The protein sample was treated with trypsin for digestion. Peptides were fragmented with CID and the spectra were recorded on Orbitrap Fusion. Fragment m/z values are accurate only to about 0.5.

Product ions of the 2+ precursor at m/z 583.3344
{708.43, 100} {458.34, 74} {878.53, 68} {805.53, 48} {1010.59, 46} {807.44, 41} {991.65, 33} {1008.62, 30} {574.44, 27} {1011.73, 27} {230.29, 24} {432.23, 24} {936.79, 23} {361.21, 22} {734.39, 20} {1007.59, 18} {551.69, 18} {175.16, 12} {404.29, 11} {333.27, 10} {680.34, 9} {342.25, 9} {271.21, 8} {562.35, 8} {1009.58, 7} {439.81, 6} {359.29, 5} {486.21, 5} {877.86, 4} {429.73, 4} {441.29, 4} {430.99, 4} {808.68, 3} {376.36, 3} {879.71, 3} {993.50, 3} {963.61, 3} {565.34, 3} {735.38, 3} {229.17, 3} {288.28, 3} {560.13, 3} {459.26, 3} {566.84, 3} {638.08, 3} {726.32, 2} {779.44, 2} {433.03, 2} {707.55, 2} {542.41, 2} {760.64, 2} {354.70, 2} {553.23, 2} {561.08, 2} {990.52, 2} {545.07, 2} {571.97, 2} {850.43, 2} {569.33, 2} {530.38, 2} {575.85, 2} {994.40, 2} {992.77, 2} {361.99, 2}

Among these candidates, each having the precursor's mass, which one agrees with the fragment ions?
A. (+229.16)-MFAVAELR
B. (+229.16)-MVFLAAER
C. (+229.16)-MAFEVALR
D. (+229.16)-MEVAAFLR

Answer: C ((+229.16)-MAFEVALR). Ion matches (b and y): 6 for A, 4 for B, 13 for C and 6 for D.

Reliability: 99%
Peak assignments:
175.16  y1 +R
288.28  y2 +L
359.29  y3 +A
458.34  y4 +V
734.39  y6 +FE
805.53  y7 +A
361.21  b1 +(+229.16)-M
432.23  b2 +A
708.43  b4 +FE
807.44  b5 +V
878.53  b6 +A
991.65  b7 +L
271.21  y2-NH3
342.25  y3-NH3
441.29  y4-NH3
569.33  y5-H2O
562.35  b3-NH3
333.27  a1
404.29  a2
779.44  a5
963.61  a7
574.44  parent-H2O^2
459.26  y4 M+1
735.38  y6 M+1
879.71  b6 M+1
992.77  b7 M+1